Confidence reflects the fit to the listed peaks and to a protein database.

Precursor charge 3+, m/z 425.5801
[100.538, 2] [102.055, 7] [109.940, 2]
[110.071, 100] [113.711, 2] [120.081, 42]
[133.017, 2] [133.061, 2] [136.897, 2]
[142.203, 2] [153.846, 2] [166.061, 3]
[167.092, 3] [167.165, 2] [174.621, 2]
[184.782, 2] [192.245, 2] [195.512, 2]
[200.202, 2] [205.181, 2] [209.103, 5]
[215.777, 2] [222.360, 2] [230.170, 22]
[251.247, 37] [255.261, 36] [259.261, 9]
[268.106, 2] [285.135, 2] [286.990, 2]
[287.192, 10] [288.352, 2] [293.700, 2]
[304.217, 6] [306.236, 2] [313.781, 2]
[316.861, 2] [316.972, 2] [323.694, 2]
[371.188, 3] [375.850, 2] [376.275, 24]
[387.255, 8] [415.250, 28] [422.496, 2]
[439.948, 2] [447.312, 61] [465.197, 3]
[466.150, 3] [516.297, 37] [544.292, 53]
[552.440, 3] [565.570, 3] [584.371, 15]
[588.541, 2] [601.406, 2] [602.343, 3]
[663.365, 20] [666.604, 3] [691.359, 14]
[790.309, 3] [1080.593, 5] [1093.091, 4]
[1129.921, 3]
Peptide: (+229.16)-GQEFHAK(+229.16)
Estimated probability: 0.99
Other candidates: n/a
PTMs: a TMT 6/10/11-plex tag on the N-terminus and a TMT 6/10/11-plex tag on K7 | Calculated monoisotopic mass: 1273.7185 Da | Mass error: +0.0 ppm | Organism: Mytilus galloprovincialis | Measured neutral mass: 1273.718 Da | Stretches of unproven order: none
Annotated peaks: 102.06 (E immonium), 110.07 (H immonium), 120.08 (F immonium), 209.10 (internal-HA), 230.17 (cleaved tag), 285.14 (internal-FH), 287.19 (b1), 376.28 (y1), 387.26 (a2), 415.25 (b2), 447.31 (y2), 516.30 (a3), 544.29 (b3), 584.37 (y3), 663.37 (a4), 691.36 (b4)

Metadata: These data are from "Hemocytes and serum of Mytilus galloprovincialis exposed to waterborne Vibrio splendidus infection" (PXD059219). The sample was taken from Mytilus galloprovincialis. Hemolymph pools centrifuged into hemocytes and serum; urea/thiourea/CHAPS lysis, acetone precipitation, TCEP/IAA, trypsin digestion; TMT-10plex labelling (5 control, 5 infected), high-pH reversed-phase fractionation into 8 fractions; nanoLC-MS/MS on LTQ-Orbitrap Elite. For digestion, trypsin was used. The spectra were recorded on LTQ Orbitrap Elite.